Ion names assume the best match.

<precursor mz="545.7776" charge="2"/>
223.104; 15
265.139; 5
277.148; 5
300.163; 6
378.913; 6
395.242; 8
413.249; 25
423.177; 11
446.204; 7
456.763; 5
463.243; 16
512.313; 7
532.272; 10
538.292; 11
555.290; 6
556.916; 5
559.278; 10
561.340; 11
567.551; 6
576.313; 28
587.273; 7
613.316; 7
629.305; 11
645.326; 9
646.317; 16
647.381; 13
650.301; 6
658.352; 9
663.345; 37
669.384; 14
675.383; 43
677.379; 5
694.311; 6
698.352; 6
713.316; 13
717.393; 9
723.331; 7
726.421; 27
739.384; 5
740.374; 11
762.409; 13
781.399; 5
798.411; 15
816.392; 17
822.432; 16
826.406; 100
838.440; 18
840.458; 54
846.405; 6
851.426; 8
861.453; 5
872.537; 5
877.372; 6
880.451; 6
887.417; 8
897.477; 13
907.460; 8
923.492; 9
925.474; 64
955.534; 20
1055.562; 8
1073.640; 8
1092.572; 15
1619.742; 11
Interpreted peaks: 223.104 a2 | 300.163 int(NGK) | 413.249 int(NGKL) | 463.243 b8²⁺ | 645.326 b6-H2O | 646.317 b6-NH3 | 663.345 b6 | 669.384 y5 | 726.421 y6 | 798.411 a7 | 826.406 b7 | 840.458 y7 | 897.477 a8 | 907.460 b8-H2O | 925.474 b8
Interpretation: SYNGKLYVF
Chance of being right: 99%
PTMs: none | Chemical formula: C53H75N11O14 | Calculated mass: 1089.5495 Da | Precursor mass error: -8.1 ppm | Explained intensity: 46% | Backbone bonds with an ion: 6 of 8 | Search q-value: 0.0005 | Species: Homo sapiens | Precursor neutral mass: 1089.541 Da | Order taken from the database: S1-Y2, K5-L6

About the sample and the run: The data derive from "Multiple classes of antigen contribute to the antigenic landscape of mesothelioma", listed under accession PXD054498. The sample was prepared from Homo sapiens. The sample: material: pleural effusion cells; clinical group: epithelioid malignant pleural mesothelioma; extract: HLA class I peptides (W6/32 immunoprecipitation). The experiment did not involve protease digestion of the sample. Spectrometer: Bruker Daltonics timsTOF series.